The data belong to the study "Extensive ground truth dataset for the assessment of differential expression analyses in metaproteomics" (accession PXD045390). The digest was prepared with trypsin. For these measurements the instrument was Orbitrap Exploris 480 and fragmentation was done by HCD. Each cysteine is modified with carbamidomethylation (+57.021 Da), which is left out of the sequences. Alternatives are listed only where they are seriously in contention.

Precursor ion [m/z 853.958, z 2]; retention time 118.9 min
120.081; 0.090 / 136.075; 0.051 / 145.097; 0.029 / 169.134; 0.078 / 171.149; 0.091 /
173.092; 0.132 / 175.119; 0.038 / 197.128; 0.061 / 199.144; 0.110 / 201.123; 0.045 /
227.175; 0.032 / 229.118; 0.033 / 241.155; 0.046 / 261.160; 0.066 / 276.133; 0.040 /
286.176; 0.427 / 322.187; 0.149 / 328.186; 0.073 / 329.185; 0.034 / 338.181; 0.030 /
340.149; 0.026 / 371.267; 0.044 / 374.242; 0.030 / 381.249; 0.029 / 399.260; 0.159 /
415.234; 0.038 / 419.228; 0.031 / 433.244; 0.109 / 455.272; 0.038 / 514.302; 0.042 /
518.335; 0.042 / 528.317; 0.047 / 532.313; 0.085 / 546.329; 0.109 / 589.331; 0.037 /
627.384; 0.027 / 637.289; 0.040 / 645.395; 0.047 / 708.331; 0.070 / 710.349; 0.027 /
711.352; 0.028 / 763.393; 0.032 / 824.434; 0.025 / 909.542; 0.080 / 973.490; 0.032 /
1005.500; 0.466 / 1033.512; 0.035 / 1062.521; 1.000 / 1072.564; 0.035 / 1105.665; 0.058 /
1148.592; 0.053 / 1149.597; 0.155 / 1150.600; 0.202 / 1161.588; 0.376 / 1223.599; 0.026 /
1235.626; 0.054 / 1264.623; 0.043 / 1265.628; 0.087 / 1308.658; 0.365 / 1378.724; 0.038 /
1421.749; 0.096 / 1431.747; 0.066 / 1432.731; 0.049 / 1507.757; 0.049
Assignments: 175.119 y1 +R; 322.187 y2 +F; 637.289 y5 +AED; 708.331 y6 +A; 1005.500 y9 +PSL; 1062.521 y10 +G; 1161.588 y11 +V; 1308.658 y12 +F; 1421.749 y13 +I; 173.092 b2 +TA; 286.176 b3 +I; 399.260 b4 +I; 546.329 b5 +F; 645.395 b6 +V; 381.249 b4-H2O; 528.317 b5-H2O; 627.384 b6-H2O; 145.097 a2; 371.267 a4; 518.335 a5; 201.123 internal SL; 227.175 internal II; 261.160 internal IF; 374.242 internal IIF; 120.081 imm(F)
Leading candidate: TAIIFVGPSLAAEDFR (99%)
Modifications: none; Molecular formula: C79H123N19O23; Theoretical neutral mass: 1705.9039 Da; Explained intensity: 64%; Bonds covered: 10 of 15; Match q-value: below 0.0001; Order not fixed by the main ion series: T1-A2, P8-L10, A12-D14